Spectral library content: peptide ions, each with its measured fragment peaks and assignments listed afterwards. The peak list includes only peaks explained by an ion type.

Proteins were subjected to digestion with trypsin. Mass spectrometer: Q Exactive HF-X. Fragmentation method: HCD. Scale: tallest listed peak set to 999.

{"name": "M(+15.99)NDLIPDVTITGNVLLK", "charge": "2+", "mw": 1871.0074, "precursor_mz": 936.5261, "mass": [129.104,147.115,187.147,201.126,215.142,229.122,262.089,342.206,343.164,359.105,360.090,377.117,426.204,456.251,462.207,473.175,490.203,575.294,585.282,586.265,603.288,643.418,744.474,958.612,1057.664,1252.716,1269.757,1382.856], "h": [60,58,92,41,76,50,136,36,34,34,27,449,34,34,196,62,692,134,43,43,150,33,59,56,43,32,999,67], "ann": ["y1-H2O","y1","int TI-CO","int VT","int TI","int DL","b2","int DLI","int NDL","b3-H2O","b3-NH3","b3","b4-CH4SO","int NDLI","a4","b4-NH3","b4","a5","b5-H2O","b5-NH3","b5","y6","y7","y9","y10","y12-NH3","y12","y13"]}
Chance of being right: 99%

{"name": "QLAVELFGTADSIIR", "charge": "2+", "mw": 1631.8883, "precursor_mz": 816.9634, "mass": [101.073,120.083,143.119,171.115,175.121,185.130,201.126,214.158,215.141,224.142,225.126,229.121,242.153,243.135,284.202,288.206,295.180,296.164,300.159,313.191,342.209,384.264,394.251,395.234,412.261,413.247,488.325,523.294,524.279,541.305,603.354,636.385,637.364,674.394,775.441,783.443,784.436,807.956,832.463,961.522,979.532,1092.620,1203.645,1221.662,1320.733,1391.772], "h": [52,75,68,63,129,30,30,509,37,128,79,156,523,30,29,37,156,173,104,548,50,44,128,299,134,103,291,121,287,124,83,72,78,179,175,34,29,544,922,38,999,559,72,696,340,399], "ann": ["a1","imm(F)","int AV-CO","int AV","y1","int LA","int SI","a2","int EL-CO","b2-H2O","b2-NH3","int VE","b2","int EL","int LAV","y2","b3-H2O","b3-NH3","int AVE","b3","int VEL","y3-NH3","b4-H2O","b4-NH3","b4","int LAVE","y4","b5-H2O","b5-NH3","b5","y5","b6-H2O","b6-NH3","y6","y7","b7-H2O","b7-NH3","prec-H2O^2+","y8","y9-H2O","y9","y10","y11-H2O","y11","y12","y13"]}
Chance of being right: 99%

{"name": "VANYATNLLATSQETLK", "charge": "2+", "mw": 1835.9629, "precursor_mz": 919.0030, "mass": [129.104,130.089,136.077,143.120,147.115,171.115,186.090,228.137,235.111,250.122,260.201,278.117,285.159,349.155,361.249,420.229,448.228,490.294,491.265,502.237,519.264,602.305,603.284,620.310,705.387,717.324,734.355,806.435,830.418,847.442,859.465,877.473,943.496,990.559,1103.646,1217.688,1301.718,1318.738,1371.764,1372.759,1389.777,1552.844], "h": [115,63,142,137,154,283,104,65,66,244,93,201,775,331,180,224,230,126,81,97,147,69,67,57,386,70,75,549,117,166,66,999,60,949,277,349,58,570,59,66,378,75], "ann": ["y1-H2O","y1-NH3","imm(Y)","a2","y1","b2","int AN","int NL","int YA","int NY-CO","y2","int NY","b3","int ANY","y3","a4","b4","y4","a5","b5-NH3","b5","b6-H2O","b6-NH3","b6","y6","b7-NH3","b7","y7","b8-NH3","b8","y8-H2O","y8","b9-NH3","y9","y10","y11","y12-NH3","y12","y13-H2O","y13-NH3","y13","y14"]}
Chance of being right: 99%

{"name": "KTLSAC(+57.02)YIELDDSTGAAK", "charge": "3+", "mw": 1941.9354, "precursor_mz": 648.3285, "mass": [102.057,129.104,130.088,133.045,136.078,147.115,197.131,201.125,215.142,218.153,225.127,229.120,243.137,289.191,331.174,346.213,412.707,447.262,501.309,534.295,643.334,661.343,746.342,764.352,806.394,824.408,877.438,937.494,988.470,1006.482,1066.537,1119.573], "h": [238,339,94,113,999,193,95,75,321,171,67,78,602,95,99,208,64,152,117,333,76,515,62,934,114,914,623,271,180,708,375,110], "ann": ["imm(E)","y1-H2O","y1-NH3","imm(C(cam))","imm(Y)","y1","int TL-H2O","y2-NH3","int TL","y2","int IE-H2O","int LD","int IE","y3","b6^2+","y4","b7^2+","y5","b5","y6","b6-H2O","b6","y8-H2O","y8","b7-H2O","b7","y9","b8","y10-H2O","y10","b9","y11"]}
Chance of being right: 99%